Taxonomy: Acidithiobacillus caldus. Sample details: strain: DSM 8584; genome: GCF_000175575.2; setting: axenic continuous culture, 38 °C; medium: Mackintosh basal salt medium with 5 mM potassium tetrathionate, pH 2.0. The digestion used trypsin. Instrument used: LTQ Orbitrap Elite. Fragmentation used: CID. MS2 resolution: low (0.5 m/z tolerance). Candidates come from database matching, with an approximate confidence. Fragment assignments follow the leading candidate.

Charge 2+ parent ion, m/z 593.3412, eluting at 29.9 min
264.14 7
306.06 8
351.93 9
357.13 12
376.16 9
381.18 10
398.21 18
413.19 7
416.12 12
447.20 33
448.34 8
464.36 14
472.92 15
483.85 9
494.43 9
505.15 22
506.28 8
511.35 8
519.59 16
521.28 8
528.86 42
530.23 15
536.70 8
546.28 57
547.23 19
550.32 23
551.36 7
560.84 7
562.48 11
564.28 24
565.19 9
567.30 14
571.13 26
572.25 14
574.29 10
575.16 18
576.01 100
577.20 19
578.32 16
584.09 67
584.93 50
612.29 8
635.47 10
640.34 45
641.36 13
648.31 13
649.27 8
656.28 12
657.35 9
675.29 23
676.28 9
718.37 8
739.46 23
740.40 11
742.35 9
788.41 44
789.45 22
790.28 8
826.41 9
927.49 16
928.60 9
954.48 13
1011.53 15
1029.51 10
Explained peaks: b3-NH3 (381.18) | b3 (398.21) | y4 (447.20) | y4 M+1 (448.34) | y8++ (472.92) | b4 (511.35) | y5 (546.28) | y5 M+1 (547.23) | precursor-H2O++ (584.09) | a5 (612.29) | b5 (640.34) | b5 M+1 (641.36) | y6 (675.29) | y6 M+1 (676.28) | b6 (739.46) | b6 M+1 (740.40) | y7 (788.41) | y7 M+1 (789.45) | b7 (826.41) | y8-NH3 (927.49) | y8-NH3 M+1 (928.60) | b8 (954.48) | b9 (1011.53)
Peptide candidates:
1. LQRLEVSQGR	confident, 99%
PTMs: none | Formula: C49H88N18O16 | Precursor mass error: +4.4 ppm | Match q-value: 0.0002